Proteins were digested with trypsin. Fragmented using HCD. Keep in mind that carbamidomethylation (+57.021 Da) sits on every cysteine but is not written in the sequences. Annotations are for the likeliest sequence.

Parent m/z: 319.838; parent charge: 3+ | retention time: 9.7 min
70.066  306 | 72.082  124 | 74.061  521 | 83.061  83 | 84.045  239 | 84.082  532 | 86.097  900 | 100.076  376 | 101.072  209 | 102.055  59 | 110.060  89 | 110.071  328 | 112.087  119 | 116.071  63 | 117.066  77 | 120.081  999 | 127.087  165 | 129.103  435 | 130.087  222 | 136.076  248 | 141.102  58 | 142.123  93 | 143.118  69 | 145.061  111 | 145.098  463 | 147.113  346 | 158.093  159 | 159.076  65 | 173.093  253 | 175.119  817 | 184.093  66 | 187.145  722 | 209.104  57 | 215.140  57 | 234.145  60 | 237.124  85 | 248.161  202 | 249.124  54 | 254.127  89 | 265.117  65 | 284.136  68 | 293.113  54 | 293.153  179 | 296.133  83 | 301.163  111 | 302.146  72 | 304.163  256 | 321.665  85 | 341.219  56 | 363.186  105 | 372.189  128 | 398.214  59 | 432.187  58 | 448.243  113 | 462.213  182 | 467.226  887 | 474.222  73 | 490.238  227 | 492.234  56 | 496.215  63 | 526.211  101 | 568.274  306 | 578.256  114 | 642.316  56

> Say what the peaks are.
147.11 = y1 +K; 74.06 = y1^2; 248.16 = y2 +T; 448.24 = y4 +AE; 293.15 = y5^2 +H; 642.32 = y6 +G; 321.67 = y6^2; 372.19 = y7^2 +T; 215.14 = b2 +TI; 129.10 = y1-18; 130.09 = y1-17; 116.07 = y2-17^2; 568.27 = y5-17; 363.19 = y7-18^2; 187.15 = a2; 84.05 = Imm-E-18; 84.08 = Imm-K-17; 86.10 = Imm-L/I; 102.06 = Imm-E; 110.07 = Imm-H

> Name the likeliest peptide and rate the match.
* TITGHAETK (prob. 99%)

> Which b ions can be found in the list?
b2.

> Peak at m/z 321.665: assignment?
m/z 321.665 is due to y6^2, that is, the last 6 residues (GHAETK), charge 2+.

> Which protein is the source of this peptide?
Transcription factor BTF3 (BTF3, P20290), residues 133 to 141.